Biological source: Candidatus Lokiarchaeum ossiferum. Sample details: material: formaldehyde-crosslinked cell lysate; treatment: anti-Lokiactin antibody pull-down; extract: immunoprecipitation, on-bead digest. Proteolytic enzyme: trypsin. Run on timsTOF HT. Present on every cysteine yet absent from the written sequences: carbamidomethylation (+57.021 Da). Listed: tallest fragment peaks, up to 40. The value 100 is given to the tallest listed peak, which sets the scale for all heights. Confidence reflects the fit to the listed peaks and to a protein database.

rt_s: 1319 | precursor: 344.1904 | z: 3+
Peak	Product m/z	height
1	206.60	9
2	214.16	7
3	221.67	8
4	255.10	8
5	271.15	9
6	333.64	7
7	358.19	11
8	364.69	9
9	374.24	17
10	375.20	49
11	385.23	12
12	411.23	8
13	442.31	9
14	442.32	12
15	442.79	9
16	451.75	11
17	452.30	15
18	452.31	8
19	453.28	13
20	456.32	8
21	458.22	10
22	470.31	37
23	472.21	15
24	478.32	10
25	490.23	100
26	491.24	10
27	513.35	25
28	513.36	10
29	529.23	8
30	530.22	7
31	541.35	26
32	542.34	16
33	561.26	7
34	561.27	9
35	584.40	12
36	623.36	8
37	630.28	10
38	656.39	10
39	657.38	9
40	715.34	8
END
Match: IRLSADEAR [85%]; something unlisted [15%]
PTMs: none | Molecular formula: C42H75N15O15 | Precursor error: -7.1 ppm | Explained intensity: 53% | Taxon: Candidatus Lokiarchaeum | Precursor neutral mass: 1029.549 Da | Residues the ladder does not order: I1-S4, E7-R9
What each peak is:
| m/z | ion |
|---|---|
| 375.20 | y3 |
| 490.23 | y4 |
| 561.27 | y5 |
| 470.31 | b4 |
| 541.35 | b5 |
| 472.21 | y4-18 |
| 630.28 | y6-18 |
| 452.30 | b4-18 |
| 453.28 | b4-17 |
| 442.32 | a4 |
| 513.35 | a5 |